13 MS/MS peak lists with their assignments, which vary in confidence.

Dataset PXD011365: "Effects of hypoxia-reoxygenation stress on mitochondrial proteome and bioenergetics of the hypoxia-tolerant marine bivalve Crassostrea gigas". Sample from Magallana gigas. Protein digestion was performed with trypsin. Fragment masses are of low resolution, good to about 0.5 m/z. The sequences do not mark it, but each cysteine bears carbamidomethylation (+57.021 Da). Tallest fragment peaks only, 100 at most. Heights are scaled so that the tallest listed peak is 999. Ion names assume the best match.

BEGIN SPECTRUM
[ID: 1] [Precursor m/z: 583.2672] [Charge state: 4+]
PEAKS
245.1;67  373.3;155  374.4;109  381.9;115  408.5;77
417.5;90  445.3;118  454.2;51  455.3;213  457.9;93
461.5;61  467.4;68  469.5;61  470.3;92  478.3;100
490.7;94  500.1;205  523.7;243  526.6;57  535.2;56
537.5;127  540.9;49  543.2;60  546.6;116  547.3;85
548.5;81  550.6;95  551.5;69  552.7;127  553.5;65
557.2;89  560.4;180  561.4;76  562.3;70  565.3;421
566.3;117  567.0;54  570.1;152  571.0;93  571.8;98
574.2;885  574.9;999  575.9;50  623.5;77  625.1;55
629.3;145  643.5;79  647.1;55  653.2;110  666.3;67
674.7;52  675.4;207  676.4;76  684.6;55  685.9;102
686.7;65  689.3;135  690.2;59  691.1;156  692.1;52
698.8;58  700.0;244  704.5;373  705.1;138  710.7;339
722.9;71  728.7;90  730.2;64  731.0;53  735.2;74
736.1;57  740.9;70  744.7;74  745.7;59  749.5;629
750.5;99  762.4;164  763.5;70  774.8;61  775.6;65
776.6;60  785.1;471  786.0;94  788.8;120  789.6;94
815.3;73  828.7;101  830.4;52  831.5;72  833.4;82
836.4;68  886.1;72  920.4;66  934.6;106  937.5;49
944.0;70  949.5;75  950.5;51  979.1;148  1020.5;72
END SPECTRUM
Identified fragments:
445.3 y4
560.4 y5 +D
675.4 y6 +D
762.4 y7 +S
381.9 y7++
833.4 y8 +A
417.5 y8++
567.0 y11++ +SIV
710.7 y19+++
749.5 b13++
785.1 b14++ +A
828.7 b15++ +S
934.6 b17-H2O++
523.7 y10++ or b14+++
653.2 y17+++ or b18+++
700.0 b12++ or y13++
979.1 b18++ or y17++
561.4 y5 iso1
676.4 y6 iso1
763.5 y7 iso1
Assignment: SNN[+0.9840]GDKWEEHSIVASDDAVQK (55%) or SN[+0.9840]NGDKWEEHSIVASDDAVQK (20%) or anything else (25%)

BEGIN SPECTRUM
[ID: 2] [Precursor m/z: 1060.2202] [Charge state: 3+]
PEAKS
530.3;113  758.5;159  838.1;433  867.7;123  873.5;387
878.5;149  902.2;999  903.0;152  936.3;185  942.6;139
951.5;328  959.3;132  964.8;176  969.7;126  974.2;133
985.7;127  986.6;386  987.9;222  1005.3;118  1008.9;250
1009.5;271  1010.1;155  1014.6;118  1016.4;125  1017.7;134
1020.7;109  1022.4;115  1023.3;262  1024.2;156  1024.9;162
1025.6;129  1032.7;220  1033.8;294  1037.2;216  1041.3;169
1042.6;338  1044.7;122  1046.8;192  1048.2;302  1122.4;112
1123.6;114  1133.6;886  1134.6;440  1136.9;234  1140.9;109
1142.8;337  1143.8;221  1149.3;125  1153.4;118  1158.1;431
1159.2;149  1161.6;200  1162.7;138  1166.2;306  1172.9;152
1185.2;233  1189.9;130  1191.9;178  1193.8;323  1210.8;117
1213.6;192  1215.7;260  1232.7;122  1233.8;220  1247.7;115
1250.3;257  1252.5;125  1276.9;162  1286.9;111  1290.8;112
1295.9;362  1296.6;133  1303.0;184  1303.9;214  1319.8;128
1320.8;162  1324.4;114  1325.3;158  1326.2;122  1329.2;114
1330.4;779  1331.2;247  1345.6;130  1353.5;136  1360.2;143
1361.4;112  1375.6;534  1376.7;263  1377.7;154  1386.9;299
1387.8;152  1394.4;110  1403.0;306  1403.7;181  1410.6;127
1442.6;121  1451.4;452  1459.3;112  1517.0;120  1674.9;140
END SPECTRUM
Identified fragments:
530.3 y5
758.5 y7 +DL
873.5 y8 +D
986.6 y9 +L
1133.6 y10 +F
1232.7 y11 +V
1319.8 y12 +S
1674.9 y15 +PEE
838.1 y15++
902.2 y16++ +K
951.5 y17++ +V
1008.9 y18++ +D
1193.8 y21++ +QQL
1250.3 y22++ +L
1330.4 y23++ +C
1386.9 y24++ +I
1451.4 y25++ +E
1161.6 b9
1375.6 b11 +DV
1023.3 b17++
1153.4 b19++ +FL
1210.8 b20++ +D
1403.0 b24++
1215.7 y11-NH3
1134.6 y10 iso1
1162.7 b9 iso1
1376.7 b11 iso1
Assignment: IYEICLQQLDVKPEESVFLDDLGVNLK at M+1 (99%)
Molecular formula: C143H229N33O46S
Calculated monoisotopic mass: 3176.6315 Da
Intensity explained: 42%
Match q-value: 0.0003

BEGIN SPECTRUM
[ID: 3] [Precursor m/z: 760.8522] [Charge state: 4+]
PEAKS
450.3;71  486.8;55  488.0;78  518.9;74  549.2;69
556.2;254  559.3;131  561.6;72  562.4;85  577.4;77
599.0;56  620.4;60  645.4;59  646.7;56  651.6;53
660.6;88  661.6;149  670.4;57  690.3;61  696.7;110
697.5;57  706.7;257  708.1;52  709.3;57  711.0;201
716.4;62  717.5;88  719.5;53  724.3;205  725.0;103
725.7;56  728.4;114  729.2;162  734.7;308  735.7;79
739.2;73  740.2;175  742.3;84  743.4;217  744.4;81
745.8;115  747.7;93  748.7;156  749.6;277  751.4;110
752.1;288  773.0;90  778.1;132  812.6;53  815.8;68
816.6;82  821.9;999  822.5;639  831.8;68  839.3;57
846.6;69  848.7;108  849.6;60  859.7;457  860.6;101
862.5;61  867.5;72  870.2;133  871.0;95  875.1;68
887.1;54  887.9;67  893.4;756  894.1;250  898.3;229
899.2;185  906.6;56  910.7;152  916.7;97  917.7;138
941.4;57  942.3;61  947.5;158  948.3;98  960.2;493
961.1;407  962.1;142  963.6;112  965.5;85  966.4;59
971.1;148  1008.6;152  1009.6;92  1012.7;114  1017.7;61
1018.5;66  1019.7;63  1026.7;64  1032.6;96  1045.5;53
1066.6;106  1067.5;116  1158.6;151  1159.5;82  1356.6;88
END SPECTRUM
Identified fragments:
645.4 y6
716.4 y7 +A
729.2 y14++
778.1 y15++ +P
906.6 y17++ +QE
971.1 y18++ +E
734.7 y20+++ +LM[+15.9949]
1158.6 y21++ +D
773.0 y21+++
821.9 y22+++ +F
859.7 y23+++ +I
893.4 y24+++ +T
577.4 b6
724.3 b7 +F
839.3 b8 +D
1356.6 b12
559.3 b6-H2O
Assignment: GAAYTIFDLM[+15.9949]EQEPHIDSSSDAGEKPSK at M+1 (99%)
Molecular formula: C130H199N33O49S
Calculated monoisotopic mass: 3038.3815 Da
Intensity explained: 29%
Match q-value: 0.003

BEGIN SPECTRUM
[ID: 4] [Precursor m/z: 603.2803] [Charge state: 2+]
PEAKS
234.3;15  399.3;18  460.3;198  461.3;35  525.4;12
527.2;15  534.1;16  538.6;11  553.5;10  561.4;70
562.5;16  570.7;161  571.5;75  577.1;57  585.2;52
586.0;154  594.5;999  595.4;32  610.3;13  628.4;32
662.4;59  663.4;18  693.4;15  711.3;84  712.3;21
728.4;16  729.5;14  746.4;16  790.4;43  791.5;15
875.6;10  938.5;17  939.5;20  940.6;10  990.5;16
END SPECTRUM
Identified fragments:
460.3 y4
561.4 y5 +T
662.4 y6 +T
790.4 y7 +Q
746.4 b7
628.4 b6-NH3
594.5 precursor-H2O++
461.3 y4 iso1
562.5 y5 iso1
663.4 y6 iso1
791.5 y7 iso1
Assignment: QSAEQTTPESK (90%)
Molecular formula: C48H80N14O22
Calculated monoisotopic mass: 1204.5572 Da
Intensity explained: 64%
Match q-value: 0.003

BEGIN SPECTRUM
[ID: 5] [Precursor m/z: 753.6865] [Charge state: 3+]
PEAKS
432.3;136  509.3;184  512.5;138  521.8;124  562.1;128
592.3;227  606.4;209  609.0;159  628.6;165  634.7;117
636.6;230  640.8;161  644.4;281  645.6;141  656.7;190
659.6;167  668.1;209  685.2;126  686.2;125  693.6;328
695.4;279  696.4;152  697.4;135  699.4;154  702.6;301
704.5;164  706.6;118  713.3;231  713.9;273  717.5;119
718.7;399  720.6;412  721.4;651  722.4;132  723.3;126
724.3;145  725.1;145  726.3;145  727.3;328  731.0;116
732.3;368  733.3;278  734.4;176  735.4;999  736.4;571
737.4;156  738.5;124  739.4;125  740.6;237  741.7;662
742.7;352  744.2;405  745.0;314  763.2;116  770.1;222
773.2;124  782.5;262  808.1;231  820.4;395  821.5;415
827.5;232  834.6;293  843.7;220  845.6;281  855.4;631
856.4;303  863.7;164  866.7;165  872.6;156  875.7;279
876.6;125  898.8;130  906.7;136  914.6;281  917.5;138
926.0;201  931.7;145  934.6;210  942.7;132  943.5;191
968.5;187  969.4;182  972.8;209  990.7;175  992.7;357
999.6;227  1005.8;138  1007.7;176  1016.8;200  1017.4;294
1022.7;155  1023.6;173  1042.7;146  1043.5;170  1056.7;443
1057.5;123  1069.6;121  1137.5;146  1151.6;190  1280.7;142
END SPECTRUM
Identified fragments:
509.3 y4
695.4 y6 +GE
855.4 y7 +C
968.5 y8 +I
1069.6 y9 +T
609.0 y10++ +F
808.1 y14++
644.4 b7
943.5 b10 +PDS
521.8 b11++ +V
702.6 b14++ +FTI
782.5 b15++ +C
875.7 b17++ +GE
926.0 b18++ +T
1056.7 b20++ +FN
696.4 y6 iso1
Assignment: KDGGASQPDSVFTICGETFNK at M+1 (99%)
Molecular formula: C96H148N26O35S
Calculated monoisotopic mass: 2257.0321 Da
Intensity explained: 18%
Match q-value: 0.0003

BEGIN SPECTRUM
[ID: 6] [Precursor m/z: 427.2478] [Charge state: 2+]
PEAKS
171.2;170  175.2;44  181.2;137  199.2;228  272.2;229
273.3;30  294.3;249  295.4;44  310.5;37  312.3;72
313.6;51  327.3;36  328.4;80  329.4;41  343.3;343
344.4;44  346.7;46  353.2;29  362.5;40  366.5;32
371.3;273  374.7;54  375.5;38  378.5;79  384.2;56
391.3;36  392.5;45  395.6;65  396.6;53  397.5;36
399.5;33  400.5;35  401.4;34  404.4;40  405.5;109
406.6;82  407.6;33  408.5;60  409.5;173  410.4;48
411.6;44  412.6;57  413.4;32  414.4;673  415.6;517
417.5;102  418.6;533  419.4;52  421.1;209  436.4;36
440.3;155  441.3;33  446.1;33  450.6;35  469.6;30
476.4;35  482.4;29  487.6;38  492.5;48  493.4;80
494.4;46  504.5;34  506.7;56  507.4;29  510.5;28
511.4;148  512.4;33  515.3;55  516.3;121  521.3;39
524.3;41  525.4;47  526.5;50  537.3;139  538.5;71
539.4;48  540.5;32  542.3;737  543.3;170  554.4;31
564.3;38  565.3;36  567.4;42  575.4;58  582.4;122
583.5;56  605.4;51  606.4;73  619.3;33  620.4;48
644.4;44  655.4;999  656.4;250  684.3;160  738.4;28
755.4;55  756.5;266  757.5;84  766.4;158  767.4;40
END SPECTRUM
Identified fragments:
175.2 y1 +R
272.2 y2 +P
343.3 y3 +A
414.4 y4 +A
542.3 y5 +Q
655.4 y6 +L
756.5 y7 +T
199.2 b2 +PT
440.3 b4 +LQ
511.4 b5 +A
582.4 b6 +A
525.4 y5-NH3
738.4 y7-H2O
181.2 b2-H2O
294.3 b3-H2O
493.4 b5-H2O
564.3 b6-H2O
171.2 a2
418.6 precursor-H2O++
441.3 b4 iso1
512.4 b5 iso1
543.3 y5 iso1
583.5 b6 iso1
656.4 y6 iso1
757.5 y7 iso1
Assignment: PTLQAAPR (99%)
Molecular formula: C37H64N12O11
Calculated monoisotopic mass: 852.4818 Da
Intensity explained: 55%
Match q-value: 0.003

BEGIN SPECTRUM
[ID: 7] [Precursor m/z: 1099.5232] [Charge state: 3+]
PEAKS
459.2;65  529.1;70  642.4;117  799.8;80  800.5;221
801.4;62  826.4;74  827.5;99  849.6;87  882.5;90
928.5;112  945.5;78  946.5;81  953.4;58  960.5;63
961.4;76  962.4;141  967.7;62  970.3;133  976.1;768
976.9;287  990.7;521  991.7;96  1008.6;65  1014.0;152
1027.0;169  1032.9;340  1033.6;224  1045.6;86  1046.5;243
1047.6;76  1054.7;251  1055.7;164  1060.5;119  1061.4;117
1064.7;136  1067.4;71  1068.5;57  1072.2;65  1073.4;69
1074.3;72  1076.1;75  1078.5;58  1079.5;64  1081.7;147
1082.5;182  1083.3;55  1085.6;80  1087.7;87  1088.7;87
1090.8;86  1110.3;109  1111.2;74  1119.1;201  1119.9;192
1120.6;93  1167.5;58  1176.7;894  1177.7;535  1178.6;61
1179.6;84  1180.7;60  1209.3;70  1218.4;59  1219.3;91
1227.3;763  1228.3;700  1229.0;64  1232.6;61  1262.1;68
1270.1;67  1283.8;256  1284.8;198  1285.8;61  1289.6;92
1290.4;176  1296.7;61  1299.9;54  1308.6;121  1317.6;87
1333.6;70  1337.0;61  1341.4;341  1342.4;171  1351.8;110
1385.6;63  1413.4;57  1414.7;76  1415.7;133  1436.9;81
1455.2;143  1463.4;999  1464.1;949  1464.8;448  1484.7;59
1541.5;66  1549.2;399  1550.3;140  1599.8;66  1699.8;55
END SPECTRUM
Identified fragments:
882.5 y7
849.6 y14++
990.7 y17++ +GPQ
1054.7 y18++ +Q
1119.1 y19++ +E
1176.7 y20++ +N[+0.9840]
1227.3 y21++ +T
1283.8 y22++ +L
1341.4 y23++ +D
1414.7 y24++ +F
1463.4 y25++ +P
976.1 y25+++
1014.0 y26+++ +N
1549.2 y27++ +G
1032.9 y27+++
945.5 b9
1060.5 b10 +N[+0.9840]
1317.6 b12 +EQ
1599.8 b15 +GPQ
800.5 b15++
1045.6 y18-H2O++
826.4 b8-H2O
827.5 b8-NH3
928.5 b9-NH3
1289.6 a12
962.4 y16++ or b18-H2O++
1027.0 b19-H2O++ or y27-H2O+++
Assignment: TVGNPFDLTN[+0.9840]EQGPQVDQEQTDKIMSYIK (75%) or TVGNPFDLTNEQGPQVDQ[+0.9840]EQTDKIMSYIK (15%)

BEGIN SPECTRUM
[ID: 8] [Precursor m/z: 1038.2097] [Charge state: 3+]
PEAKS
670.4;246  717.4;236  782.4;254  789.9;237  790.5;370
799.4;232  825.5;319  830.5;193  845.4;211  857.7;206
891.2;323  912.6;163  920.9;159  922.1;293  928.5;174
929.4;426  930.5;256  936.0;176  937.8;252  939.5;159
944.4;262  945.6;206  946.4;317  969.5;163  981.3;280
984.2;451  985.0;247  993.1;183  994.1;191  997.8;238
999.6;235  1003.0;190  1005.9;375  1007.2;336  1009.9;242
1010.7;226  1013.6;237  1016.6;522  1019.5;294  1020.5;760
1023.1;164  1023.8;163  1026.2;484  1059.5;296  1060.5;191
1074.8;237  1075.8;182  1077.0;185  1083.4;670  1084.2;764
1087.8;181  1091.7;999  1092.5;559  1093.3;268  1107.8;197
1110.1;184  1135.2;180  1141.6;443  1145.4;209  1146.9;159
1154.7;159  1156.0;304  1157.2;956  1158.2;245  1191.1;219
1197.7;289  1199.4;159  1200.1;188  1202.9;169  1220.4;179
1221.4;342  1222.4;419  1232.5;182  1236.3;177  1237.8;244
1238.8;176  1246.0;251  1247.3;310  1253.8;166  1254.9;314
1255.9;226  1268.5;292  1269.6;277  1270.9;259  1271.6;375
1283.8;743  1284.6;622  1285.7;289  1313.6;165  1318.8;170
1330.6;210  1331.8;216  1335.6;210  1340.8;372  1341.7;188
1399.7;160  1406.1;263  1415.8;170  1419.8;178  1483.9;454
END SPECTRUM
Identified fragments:
717.4 y6
845.4 y7 +Q
944.4 y8 +V
1059.5 y9 +D
1415.8 y12 +QDI
857.7 y15++ +GQL
922.1 y16++ +E
1083.4 y19++ +PLI
1157.2 y20++ +F
1271.6 y22++ +VE
1335.6 y23++ +E
670.4 b6
799.4 b7 +E
946.4 b8 +F
1254.9 b22++
928.5 b8-H2O
1060.5 y9 iso1
Assignment: NTILEVEFPLIEGQLQDIDVQLEQAEK at M+1 (90%)
Molecular formula: C138H223N33O48
Calculated monoisotopic mass: 3110.6023 Da
Intensity explained: 19%
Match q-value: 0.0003

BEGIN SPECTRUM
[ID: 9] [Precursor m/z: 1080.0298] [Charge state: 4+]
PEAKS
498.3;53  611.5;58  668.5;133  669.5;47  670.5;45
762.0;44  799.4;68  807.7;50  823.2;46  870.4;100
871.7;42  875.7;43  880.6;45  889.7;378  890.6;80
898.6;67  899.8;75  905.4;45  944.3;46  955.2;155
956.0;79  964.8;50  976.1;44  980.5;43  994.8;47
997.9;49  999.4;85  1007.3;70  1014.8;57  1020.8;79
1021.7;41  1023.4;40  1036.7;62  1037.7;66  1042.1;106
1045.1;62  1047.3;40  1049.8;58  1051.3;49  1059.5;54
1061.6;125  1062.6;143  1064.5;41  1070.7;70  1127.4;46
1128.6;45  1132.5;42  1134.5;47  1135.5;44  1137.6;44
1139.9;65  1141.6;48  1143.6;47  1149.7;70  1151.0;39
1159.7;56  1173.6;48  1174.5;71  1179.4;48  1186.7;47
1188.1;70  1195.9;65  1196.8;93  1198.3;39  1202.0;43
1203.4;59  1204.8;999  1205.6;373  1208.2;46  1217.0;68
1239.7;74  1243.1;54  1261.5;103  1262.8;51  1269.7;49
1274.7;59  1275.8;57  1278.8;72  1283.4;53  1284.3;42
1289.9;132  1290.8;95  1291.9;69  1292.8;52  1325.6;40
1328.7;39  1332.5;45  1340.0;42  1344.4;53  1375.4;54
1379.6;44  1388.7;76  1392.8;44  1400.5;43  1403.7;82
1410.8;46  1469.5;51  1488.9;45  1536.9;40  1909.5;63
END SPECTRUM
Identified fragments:
498.3 y3 +CYR
668.5 y5 +GL
799.4 y6 +M
870.4 y7 +A
999.4 y8 +E
1070.7 y9 +A
1141.6 y10 +A
1204.8 y23++
1261.5 y24++ +L
1289.9 y25++ +G
1062.6 b9
955.2 b17++
1274.7 b11-H2O
889.7 b16-H2O++
669.5 y5 iso1
1275.8 b11-H2O iso1
Assignment: LESLLNYQTMVVDMTGLPIANASLLDEATAAAEAMGLCYR at M+1 (85%) or anything else (15%)
Molecular formula: C186H303N47O62S4
Calculated monoisotopic mass: 4315.0885 Da
Intensity explained: 35%
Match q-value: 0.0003

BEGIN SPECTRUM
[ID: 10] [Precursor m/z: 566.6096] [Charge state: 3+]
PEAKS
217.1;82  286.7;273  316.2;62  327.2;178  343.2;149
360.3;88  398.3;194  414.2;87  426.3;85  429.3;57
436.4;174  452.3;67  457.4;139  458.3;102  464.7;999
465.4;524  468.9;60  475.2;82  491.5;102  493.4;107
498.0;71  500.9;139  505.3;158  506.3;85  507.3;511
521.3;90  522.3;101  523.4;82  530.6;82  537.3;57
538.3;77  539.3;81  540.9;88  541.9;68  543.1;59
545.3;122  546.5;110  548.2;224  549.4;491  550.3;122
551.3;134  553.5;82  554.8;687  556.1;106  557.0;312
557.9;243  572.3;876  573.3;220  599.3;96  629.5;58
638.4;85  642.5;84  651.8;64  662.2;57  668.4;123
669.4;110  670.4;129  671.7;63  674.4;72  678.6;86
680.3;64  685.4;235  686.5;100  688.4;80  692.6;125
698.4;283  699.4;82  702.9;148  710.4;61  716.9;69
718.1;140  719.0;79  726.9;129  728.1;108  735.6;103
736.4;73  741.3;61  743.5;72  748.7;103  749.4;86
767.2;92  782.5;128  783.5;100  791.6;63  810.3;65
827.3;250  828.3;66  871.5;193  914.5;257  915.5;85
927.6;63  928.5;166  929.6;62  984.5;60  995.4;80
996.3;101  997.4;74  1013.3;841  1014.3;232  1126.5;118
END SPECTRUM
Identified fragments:
360.3 y3 +NVK
475.2 y4 +N[+0.9840]
572.3 y5 +P
685.4 y6 +I
871.5 y7 +W
436.4 y7++
500.9 y8++ +E
749.4 y12++
452.3 b4
599.3 b5 +F
698.4 b6 +V
827.3 b7 +E
414.2 b7++
1013.3 b8 +W
507.3 b8++
1126.5 b9 +I
726.9 b12++ +PN[+0.9840]N
680.3 b6-H2O
810.3 b7-NH3
554.8 b9-H2O++
343.2 y3-NH3 or y6++
573.3 y5 iso1
686.5 y6 iso1
699.4 b6 iso1
828.3 b7 iso1
1014.3 b8 iso1
Assignment: NSSYFVEWIPN[+0.9840]NVK (50%) or NSSYFVEWIPNN[+0.9840]VK (45%)

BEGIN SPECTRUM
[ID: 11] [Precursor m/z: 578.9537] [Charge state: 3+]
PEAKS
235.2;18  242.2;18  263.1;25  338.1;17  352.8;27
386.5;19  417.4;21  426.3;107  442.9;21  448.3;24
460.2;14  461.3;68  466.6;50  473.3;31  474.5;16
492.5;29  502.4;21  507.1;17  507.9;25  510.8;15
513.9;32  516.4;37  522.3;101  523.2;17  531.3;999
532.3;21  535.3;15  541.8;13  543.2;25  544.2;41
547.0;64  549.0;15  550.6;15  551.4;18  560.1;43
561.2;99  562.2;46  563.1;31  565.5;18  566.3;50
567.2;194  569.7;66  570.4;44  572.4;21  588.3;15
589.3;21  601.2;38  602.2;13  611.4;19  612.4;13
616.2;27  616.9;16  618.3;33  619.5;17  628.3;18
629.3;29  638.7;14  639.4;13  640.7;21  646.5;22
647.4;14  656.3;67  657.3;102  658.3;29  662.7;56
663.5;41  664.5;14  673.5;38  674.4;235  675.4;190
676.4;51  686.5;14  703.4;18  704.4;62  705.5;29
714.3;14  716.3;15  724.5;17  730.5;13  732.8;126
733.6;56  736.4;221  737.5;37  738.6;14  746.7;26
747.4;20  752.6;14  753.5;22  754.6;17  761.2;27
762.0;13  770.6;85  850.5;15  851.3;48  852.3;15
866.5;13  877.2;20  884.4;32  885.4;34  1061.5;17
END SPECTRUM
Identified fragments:
461.3 y4
589.3 y5 +Q
704.4 y6 +D
851.3 y7 +F
426.3 y7++
531.3 y9++ +PI
673.5 y12++ +NGI
561.2 b5
674.4 b6 +I
522.3 y9-H2O++
544.2 b5-NH3
656.3 b6-H2O
657.3 b6-NH3
562.2 b5 iso1
658.3 b6-NH3 iso1
705.5 y6 iso1
852.3 y7 iso1
Assignment: ELFNGIPIFDQN[+0.9840]GNR (75%) or ELFNGIPIFDQNGN[+0.9840]R (15%)

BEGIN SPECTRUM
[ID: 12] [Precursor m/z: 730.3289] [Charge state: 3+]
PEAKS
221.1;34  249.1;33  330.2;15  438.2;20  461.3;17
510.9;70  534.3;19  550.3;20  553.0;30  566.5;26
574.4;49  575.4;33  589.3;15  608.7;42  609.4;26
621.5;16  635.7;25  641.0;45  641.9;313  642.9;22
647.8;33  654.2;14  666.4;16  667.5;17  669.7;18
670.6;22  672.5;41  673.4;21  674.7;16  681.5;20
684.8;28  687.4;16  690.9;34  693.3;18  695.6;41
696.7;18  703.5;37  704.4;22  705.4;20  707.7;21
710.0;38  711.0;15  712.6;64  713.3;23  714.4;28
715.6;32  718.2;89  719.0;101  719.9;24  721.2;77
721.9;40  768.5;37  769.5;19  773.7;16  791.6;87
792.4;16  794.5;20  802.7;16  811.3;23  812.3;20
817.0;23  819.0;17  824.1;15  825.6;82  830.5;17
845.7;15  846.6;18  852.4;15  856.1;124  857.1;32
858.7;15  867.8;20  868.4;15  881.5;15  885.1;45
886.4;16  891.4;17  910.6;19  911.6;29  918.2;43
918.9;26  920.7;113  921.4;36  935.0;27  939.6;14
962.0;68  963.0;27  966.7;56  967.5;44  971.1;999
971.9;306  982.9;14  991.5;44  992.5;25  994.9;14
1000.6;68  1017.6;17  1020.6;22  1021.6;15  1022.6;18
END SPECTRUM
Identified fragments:
438.2 y4
794.5 y7 +KLN[+0.9840]
1020.6 y9 +PE
510.9 y9++
641.0 y11++ +ME
791.6 y13++ +DW
856.1 y14++ +E
920.7 y15++ +E
971.1 y16++ +T
249.1 b2 +TF
641.9 y16-H2O+++
221.1 a2
1021.6 y9 iso1
Assignment: TFTEEDWMEPEKLN[+0.9840]AYGK (95%)
Molecular formula: C98H141N21O34S
Calculated monoisotopic mass: 2187.9671 Da
Intensity explained: 41%
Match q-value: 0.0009

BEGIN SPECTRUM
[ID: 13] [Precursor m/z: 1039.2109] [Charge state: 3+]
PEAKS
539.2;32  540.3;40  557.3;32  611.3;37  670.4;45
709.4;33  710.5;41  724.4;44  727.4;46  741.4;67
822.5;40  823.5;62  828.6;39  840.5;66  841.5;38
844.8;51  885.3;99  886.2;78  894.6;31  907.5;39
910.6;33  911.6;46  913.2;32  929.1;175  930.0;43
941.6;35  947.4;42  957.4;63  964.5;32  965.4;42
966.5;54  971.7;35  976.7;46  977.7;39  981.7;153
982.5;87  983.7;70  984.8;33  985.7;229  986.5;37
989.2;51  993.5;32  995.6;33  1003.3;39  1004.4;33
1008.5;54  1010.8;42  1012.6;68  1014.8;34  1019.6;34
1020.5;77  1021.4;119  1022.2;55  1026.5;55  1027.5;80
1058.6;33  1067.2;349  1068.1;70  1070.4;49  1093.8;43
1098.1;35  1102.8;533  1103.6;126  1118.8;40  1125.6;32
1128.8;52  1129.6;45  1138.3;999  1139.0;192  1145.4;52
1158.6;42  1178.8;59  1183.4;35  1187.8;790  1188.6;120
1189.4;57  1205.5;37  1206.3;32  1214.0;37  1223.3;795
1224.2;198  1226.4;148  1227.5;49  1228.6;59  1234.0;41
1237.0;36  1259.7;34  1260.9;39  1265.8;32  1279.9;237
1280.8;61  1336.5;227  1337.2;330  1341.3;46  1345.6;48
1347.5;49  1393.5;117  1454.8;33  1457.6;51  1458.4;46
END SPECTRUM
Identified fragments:
727.4 y6
957.4 y8 +ET
1226.4 y11 +GVI
1454.8 y13 +ID
885.3 y16++ +DTV
929.1 y17++ +S
985.7 y18++ +I
1067.2 y19++ +Y
1102.8 y20++ +A
1138.3 y21++ +A
1187.8 y22++ +V
1223.3 y23++ +A
1279.9 y24++ +L
1336.5 y25++ +N
1393.5 y26++ +I
557.3 b5
670.4 b6 +L
741.4 b7 +A
840.5 b8 +V
911.6 b9 +A
841.5 b8 iso1
1227.5 y11 iso1
Assignment: LSEINLAVAAYISDTVIDGVIETLTDNHK at M+1 (99%)
Molecular formula: C137H224N34O48
Calculated monoisotopic mass: 3113.6132 Da
Intensity explained: 54%
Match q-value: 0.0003